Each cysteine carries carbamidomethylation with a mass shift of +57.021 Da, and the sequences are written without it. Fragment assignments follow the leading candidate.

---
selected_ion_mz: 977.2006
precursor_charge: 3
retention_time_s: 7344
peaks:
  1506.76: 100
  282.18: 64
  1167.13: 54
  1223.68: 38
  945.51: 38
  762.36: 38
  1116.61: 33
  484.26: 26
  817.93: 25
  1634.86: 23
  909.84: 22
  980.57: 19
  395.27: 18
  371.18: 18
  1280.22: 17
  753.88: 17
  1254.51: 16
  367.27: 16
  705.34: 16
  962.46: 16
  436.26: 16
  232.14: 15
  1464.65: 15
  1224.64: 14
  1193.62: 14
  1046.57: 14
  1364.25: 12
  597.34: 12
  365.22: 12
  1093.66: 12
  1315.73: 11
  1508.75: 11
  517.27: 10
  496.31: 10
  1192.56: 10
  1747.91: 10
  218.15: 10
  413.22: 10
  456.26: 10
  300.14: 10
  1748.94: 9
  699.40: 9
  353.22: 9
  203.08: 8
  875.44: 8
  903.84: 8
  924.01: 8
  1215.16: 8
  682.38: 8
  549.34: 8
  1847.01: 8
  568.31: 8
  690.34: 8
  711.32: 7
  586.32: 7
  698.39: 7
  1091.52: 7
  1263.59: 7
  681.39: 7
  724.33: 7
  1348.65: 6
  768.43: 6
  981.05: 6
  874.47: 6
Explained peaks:
mz,ion
218.15,y2 +AK
365.22,y3 +F
436.26,y4 +A
549.34,y5 +I
945.51,y9
1046.57,y10 +T
1193.62,y11 +F
1506.76,y14 +PSE
753.88,y14(2+)
1634.86,y15 +K
817.93,y15(2+)
874.47,y16(2+) +I
1847.01,y17 +V
924.01,y17(2+)
1116.61,y21(2+)
1167.13,y22(2+) +T
1223.68,y23(2+) +L
1280.22,y24(2+) +L
1315.73,y25(2+) +A
1364.25,y26(2+) +P
909.84,y26(3+)
203.08,b2 +MA
300.14,b3 +P
371.18,b4 +A
484.26,b5 +L
597.34,b6 +L
698.39,b7 +T
1215.16,y23-NH3(2+)
456.26,a5
282.18,internal PAL
353.22,internal APAL
395.27,internal PALL
496.31,internal PALLT
Putative peptide: MAPALLTGNTIVIKPSEFTPNNAIAFAK (prob. 99%)
Elemental formula: C134H217N33O38S | Calculated mass: 2928.5783 Da | Precursor error: +0.6 ppm | Intensity explained: 66% | Bonds covered: 17 of 27 | Species: Escherichia coli | Order not shown by the fragments: M1-A2, G8-I11, P15-E17, P20-A23, A27-K28

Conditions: The study covers Escherichia coli and Bacillus subtilis subsp. subtilis 6051-HGW. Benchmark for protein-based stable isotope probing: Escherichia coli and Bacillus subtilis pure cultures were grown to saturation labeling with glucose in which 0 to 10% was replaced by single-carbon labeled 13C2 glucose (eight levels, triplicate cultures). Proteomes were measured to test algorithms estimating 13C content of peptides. Recorded for this sample: strain: K12; material: cells; medium: M9 minimal medium with glucose; treatment: glucose-2-13C labeling; dose: 0% 13C2 glucose (natural abundance). The digesting enzyme was trypsin. MS/MS on Q Exactive Plus, fragmentation by HCD.